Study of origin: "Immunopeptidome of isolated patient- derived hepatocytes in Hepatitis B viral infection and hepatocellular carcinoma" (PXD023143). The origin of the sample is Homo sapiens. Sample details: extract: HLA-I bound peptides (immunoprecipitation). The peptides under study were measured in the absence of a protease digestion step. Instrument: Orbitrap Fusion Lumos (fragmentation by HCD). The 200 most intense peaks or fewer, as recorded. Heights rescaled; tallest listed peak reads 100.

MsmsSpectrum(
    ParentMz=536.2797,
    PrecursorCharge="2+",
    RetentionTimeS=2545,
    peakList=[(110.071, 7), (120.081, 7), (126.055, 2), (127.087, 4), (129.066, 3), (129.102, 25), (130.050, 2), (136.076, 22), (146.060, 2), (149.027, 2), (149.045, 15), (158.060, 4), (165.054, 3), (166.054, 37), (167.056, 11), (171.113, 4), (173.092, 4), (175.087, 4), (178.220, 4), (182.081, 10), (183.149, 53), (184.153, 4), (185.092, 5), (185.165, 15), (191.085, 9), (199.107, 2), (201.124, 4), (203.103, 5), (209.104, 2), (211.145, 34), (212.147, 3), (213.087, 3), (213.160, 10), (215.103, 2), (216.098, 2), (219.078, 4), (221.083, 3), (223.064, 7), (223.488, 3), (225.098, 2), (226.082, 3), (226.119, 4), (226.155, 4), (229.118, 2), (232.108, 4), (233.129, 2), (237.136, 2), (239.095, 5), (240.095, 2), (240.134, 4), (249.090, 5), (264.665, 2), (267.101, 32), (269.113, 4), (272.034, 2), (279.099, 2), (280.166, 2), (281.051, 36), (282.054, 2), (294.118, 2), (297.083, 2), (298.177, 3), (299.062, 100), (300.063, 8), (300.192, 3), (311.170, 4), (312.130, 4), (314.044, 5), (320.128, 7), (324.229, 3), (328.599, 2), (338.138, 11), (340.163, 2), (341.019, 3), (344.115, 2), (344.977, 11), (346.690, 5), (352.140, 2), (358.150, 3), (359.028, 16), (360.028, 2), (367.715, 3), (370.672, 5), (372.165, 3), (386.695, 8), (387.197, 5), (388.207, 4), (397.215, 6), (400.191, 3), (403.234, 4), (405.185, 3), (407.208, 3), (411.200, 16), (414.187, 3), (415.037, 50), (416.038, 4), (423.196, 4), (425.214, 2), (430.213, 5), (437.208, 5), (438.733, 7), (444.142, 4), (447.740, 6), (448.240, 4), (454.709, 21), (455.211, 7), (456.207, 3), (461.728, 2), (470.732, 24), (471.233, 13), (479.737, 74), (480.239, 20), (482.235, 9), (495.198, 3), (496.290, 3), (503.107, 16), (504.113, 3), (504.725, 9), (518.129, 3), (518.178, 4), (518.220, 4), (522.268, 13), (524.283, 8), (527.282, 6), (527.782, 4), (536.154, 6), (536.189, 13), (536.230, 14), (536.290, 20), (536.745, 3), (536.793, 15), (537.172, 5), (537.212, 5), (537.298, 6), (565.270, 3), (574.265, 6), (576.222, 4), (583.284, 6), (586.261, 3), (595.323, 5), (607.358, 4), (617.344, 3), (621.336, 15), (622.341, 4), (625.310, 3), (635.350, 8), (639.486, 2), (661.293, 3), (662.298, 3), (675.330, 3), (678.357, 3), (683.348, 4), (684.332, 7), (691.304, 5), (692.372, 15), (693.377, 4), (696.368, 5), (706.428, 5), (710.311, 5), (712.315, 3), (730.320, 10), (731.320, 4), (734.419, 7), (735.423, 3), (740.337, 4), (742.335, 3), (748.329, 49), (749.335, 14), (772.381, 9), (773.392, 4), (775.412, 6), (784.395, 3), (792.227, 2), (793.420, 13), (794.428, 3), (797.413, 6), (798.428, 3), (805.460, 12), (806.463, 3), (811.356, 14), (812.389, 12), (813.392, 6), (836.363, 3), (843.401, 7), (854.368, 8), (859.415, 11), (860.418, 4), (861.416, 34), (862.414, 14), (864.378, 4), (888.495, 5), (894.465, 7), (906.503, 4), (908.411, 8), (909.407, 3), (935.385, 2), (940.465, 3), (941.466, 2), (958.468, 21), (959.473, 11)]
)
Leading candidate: LPISSHVATM[Oxidation] - 99%
Mods: oxidation on M10
Elemental formula: C46H78N12O15S
Precursor mass error: +1.7 ppm
From protein: RNA cytidine acetyltransferase (NAT10, Q9H0A0)
Protein positions: 207-216
Measured neutral mass: 1070.545 Da
Residues the ladder does not order: none
Marked peaks: Imm-H = 110.071 | y1 = 166.054 | y1+i = 167.056 | a2 = 183.149 | a2+i = 184.153 | y2-CH4SO = 203.103 | b2 = 211.145 | b2+i = 212.147 | y2-H2O = 249.090 | y2 = 267.101 | internal PIS-H2O = 280.166 | internal SSH-H2O = 294.118 | internal PIS = 298.177 | internal SSH = 312.130 | y3-H2O = 320.128 | b3 = 324.229 | y3 = 338.138 | b7(2+) = 367.715 | b8(2+) = 403.234 | internal SSHV = 411.200 | internal ISSH = 425.214 | y4 = 437.208 | y9-CH4SO(2+) = 447.740 | y9-CH4SO(2+)+i = 448.240 | y9-H2O(2+) = 470.732 | y9-H2O(2+)+i = 471.233 | y9(2+) = 479.737 | y9(2+)+i = 480.239 | internal PISSH = 522.268 | y5 = 574.265 | a6 = 607.358 | b6-H2O = 617.344 | internal PISSHV = 621.336 | internal PISSHV+i = 622.341 | b6 = 635.350 | y6 = 661.293 | y6+i = 662.298 | y7-CH4SO = 684.332 | a7 = 706.428 | y7-H2O = 730.320 | y7-H2O+i = 731.320 | b7 = 734.419 | b7+i = 735.423 | y7 = 748.329 | y7+i = 749.335 | y8-CH4SO = 797.413 | b8 = 805.460 | b8+i = 806.463 | y8-H2O = 843.401 | y8 = 861.416 | y8+i = 862.414 | b9-H2O = 888.495 | y9-CH4SO = 894.465 | b9 = 906.503 | y9-H2O = 940.465 | y9-H2O+i = 941.466 | y9 = 958.468 | y9+i = 959.473